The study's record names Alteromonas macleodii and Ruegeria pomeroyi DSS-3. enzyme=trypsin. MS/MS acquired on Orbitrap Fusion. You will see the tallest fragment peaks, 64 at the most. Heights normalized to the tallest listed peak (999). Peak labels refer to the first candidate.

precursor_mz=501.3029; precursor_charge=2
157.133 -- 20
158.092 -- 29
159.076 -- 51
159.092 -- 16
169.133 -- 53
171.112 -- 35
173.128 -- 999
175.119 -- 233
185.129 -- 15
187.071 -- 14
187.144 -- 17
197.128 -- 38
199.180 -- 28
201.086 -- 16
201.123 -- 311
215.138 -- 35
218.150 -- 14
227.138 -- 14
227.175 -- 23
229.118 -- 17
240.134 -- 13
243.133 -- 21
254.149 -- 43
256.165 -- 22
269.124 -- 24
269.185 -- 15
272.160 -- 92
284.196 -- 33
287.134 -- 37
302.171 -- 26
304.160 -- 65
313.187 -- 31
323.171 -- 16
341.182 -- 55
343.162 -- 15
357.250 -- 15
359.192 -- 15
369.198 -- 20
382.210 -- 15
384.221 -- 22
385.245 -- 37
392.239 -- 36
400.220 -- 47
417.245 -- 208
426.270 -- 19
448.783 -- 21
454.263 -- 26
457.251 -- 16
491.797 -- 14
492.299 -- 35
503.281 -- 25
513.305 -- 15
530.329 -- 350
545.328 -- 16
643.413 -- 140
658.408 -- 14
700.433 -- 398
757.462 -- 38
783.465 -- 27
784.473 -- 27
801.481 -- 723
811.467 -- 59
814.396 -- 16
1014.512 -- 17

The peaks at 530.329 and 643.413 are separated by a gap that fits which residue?
Delta = 113.084; match: leucine or isoleucine (L/I) (residue mass 113.084).

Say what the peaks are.
* 175.119 = y(1) +R
* 304.160 = y(2) +E
* 417.245 = y(3) +L
* 530.329 = y(4) +L
* 643.413 = y(5) +L
* 700.433 = y(6) +G
* 801.481 = y(7) +T
* 201.123 = b(2) +SL
* 302.171 = b(3) +T
* 359.192 = b(4) +G
* 158.092 = y(1)-NH3
* 287.134 = y(2)-NH3
* 400.220 = y(3)-NH3
* 513.305 = y(4)-NH3
* 783.465 = y(7)-H2O
* 392.239 = y(7)-H2O²⁺
* 448.783 = y(8)-H2O²⁺
* 341.182 = b(4)-H2O
* 454.263 = b(5)-H2O
* 173.128 = a(2)
* 492.299 = precursor-H2O²⁺
* 159.076 = internal TG
* 171.112 = internal GL
* 187.144 = internal LT-CO
* 197.128 = internal LT-H2O
* 199.180 = internal LL-CO
* 215.138 = internal LT
* 227.175 = internal LL
* 243.133 = internal LE
* 254.149 = internal LTG-H2O
* 272.160 = internal LTG
* 284.196 = internal GLL
* 385.245 = internal LTGL
* 784.473 = y(7)-H2O isotope

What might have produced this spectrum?
SLTGLLLER, 0.99